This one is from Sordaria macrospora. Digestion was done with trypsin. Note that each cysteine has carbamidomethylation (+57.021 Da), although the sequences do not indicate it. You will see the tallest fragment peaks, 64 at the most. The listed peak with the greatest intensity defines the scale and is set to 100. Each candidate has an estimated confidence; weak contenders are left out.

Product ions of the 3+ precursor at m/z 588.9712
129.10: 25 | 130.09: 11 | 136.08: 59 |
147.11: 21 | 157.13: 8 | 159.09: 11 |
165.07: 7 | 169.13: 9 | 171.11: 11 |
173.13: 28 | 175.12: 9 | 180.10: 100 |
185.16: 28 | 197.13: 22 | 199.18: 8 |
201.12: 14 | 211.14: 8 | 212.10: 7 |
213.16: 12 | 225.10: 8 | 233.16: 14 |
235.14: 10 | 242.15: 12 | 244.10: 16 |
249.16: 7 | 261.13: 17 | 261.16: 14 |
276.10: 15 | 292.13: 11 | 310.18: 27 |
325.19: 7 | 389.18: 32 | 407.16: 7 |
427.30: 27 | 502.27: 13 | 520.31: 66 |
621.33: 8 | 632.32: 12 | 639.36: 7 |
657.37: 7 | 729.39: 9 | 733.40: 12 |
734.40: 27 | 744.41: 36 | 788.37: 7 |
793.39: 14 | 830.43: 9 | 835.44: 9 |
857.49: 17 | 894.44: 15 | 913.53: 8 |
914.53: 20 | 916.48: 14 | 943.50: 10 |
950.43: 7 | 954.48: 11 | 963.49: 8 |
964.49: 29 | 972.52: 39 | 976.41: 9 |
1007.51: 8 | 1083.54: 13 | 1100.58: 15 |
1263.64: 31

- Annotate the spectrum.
  m/z 147.11: y1 +K
m/z 310.18: y2 +Y
m/z 520.31: y4 +PI
m/z 657.37: y5 +H
m/z 744.41: y6 +S
m/z 857.49: y7 +I
m/z 972.52: y8 +D
m/z 1100.58: y9 +Q
m/z 1263.64: y10 +Y
m/z 632.32: y10²⁺
m/z 261.13: b2 +IM[Oxidation]
m/z 389.18: b3 +Q
m/z 502.27: b4 +I
m/z 793.39: b6 +YQ
m/z 129.10: y1-H2O
m/z 130.09: y1-NH3
m/z 1083.54: y9-NH3
m/z 197.13: b2-CH4SO
m/z 325.19: b3-CH4SO
m/z 729.39: b6-CH4SO
m/z 407.16: internal YQD
m/z 136.08: immonium Y

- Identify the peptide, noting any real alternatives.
  IM[Oxidation]QIYQDISHPIYK
Est. probability: 99%
Also possible: none in contention

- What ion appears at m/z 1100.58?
  m/z 1100.58 is identified as y9, representing the last 9 residues (QDISHPIYK), charge 1+.

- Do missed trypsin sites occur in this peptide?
  Count: 0.

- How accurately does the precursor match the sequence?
  theoretical_mz=588.9712; error=+0.1 ppm.

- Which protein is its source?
  Exocyst complex component Sec3 PIP2-binding N-terminal domain-containing protein (SMACR_00690, A0A8S8ZXZ4), residues 916 to 929.